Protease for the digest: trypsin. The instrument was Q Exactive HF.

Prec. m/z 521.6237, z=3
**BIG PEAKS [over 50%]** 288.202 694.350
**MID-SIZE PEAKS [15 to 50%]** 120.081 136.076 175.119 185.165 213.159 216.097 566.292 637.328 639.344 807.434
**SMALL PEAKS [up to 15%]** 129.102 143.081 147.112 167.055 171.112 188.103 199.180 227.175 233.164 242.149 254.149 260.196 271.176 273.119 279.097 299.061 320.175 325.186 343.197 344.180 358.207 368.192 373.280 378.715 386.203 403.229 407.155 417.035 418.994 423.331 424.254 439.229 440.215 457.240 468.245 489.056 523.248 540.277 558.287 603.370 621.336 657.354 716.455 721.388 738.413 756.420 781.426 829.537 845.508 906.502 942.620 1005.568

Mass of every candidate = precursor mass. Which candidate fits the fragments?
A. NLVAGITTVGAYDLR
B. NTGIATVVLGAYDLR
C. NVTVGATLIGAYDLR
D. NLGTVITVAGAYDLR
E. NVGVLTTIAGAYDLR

Answer B: NTGIATVVLGAYDLR.

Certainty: almost certain
Peak annotations: 694.350 = y6 | 288.202 = y2 | 807.434 = y7 | 185.165 = internal VL-CO | 216.097 = b2 | 639.344 = b7-H2O | 175.119 = y1 | 136.076 = immonium Y | 213.159 = internal VL | 637.328 = y5 | 566.292 = y4 | 386.203 = b4 | 171.112 = internal GI | 540.277 = b6-H2O | 403.229 = y3 | 906.502 = y8 | 188.103 = a2 | 273.119 = b3 | 738.413 = b8-H2O | 558.287 = b6 | 657.354 = b7 | 242.149 = internal GIA | 271.176 = y2-NH3 | 756.420 = b8 | 279.097 = internal YD | 457.240 = b5 | 358.207 = a4 | 368.192 = b4-H2O | 407.155 = internal GAYD | 343.197 = internal TGIA | 440.215 = b5-NH3 | 439.229 = b5-H2O | 1005.568 = y9